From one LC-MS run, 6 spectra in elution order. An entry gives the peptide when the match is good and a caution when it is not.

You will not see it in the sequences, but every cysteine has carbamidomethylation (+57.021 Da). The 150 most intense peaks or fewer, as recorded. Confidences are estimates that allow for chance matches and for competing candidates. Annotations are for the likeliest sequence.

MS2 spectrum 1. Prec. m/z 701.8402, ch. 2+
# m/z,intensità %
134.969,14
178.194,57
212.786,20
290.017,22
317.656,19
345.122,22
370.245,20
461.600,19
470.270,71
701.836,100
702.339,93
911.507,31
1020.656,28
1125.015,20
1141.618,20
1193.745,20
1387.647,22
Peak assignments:
701.836: precursor²⁺
702.339: precursor²⁺ isotope
470.270: y4
911.507: y8
345.122: b3-H2O
1141.618: y10
Possible peptides:
- CTTEGQQKPPTR: 0.85
- anything else: 0.15
Elemental formula: C56H95N19O21S; Calculated mass: 1401.6671 Da; Precursor mass error: -0.9 ppm; Bonds covered: 3 of 11; Organism: Homo sapiens

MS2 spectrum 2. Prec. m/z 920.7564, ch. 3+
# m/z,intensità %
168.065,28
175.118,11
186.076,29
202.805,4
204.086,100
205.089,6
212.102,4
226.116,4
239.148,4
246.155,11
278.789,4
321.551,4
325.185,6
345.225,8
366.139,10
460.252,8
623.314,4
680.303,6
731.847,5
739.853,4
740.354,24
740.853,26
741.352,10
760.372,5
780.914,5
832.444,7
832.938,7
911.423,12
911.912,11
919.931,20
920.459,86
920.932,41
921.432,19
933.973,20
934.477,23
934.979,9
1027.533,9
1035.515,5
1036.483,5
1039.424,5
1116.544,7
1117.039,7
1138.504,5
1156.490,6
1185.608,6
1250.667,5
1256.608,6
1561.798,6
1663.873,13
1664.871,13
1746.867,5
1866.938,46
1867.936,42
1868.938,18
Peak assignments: no ion series assigned
Possible peptides: none found

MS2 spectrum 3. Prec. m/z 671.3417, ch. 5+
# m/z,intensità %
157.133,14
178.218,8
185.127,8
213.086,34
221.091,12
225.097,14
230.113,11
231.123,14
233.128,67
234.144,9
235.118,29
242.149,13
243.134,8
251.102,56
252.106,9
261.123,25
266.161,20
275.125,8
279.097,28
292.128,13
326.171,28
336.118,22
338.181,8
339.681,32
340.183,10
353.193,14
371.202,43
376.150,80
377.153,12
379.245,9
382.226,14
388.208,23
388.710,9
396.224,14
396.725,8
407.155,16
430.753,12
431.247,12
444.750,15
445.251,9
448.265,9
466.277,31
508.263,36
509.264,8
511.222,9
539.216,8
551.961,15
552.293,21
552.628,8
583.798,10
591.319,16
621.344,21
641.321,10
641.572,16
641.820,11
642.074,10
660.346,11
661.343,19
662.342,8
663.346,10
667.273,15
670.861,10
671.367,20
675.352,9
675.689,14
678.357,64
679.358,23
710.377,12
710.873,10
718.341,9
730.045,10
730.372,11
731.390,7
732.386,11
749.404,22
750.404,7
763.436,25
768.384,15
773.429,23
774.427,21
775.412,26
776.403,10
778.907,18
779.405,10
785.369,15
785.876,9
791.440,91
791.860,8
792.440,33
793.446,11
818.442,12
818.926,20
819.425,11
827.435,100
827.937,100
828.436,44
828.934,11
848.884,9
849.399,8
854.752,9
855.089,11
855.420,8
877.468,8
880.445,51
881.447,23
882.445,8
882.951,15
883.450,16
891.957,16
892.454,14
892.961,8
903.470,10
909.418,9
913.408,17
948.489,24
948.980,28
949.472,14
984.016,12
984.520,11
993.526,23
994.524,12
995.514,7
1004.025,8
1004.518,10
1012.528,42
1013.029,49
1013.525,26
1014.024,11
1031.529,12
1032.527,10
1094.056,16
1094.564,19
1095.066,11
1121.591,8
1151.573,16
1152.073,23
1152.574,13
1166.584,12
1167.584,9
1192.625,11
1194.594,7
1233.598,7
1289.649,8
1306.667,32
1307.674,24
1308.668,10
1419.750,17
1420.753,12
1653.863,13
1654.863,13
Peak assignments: no ion series assigned
Possible peptides: not identified

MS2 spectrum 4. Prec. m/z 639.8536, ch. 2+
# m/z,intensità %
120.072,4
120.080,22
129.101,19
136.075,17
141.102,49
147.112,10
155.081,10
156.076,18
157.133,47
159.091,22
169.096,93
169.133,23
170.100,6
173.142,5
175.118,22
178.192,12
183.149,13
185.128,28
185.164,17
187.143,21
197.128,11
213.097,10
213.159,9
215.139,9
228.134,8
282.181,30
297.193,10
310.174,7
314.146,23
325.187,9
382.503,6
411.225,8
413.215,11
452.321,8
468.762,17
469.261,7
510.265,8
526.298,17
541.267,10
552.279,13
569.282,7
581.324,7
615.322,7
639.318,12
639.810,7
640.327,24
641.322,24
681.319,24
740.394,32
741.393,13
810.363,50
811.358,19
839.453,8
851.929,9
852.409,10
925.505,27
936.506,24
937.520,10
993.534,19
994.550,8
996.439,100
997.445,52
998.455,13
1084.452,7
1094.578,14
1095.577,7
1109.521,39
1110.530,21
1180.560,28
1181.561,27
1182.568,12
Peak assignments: no ion series assigned
Possible peptides: unknown

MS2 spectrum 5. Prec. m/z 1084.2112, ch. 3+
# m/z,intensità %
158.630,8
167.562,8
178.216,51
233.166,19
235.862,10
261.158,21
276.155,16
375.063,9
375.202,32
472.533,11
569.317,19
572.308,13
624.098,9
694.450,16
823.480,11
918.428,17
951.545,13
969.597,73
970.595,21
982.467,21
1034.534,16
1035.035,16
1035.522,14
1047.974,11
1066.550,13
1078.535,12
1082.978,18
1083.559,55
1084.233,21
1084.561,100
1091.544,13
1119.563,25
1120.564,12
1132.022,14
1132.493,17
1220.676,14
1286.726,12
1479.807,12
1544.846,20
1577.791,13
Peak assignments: no ion series assigned
Possible peptides: unassigned

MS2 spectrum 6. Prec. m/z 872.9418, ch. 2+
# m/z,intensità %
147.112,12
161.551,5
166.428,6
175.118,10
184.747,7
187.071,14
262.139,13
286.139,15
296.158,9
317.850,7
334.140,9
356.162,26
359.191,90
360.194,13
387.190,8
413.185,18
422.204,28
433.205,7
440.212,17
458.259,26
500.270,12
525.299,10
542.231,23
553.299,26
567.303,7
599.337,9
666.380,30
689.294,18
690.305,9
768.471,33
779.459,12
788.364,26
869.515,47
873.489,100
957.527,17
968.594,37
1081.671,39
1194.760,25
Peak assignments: no ion series assigned
Possible peptides: no peptide assigned

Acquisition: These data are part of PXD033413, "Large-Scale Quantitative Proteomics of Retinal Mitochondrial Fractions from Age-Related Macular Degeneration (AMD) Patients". The sample was prepared from Homo sapiens. Sample conditions: material: retinal pigment epithelium, organelle-enriched fraction; clinical group: early AMD (Minnesota Grading System stage 2). Protease for the digest: trypsin. MS instrument: Orbitrap Fusion Lumos.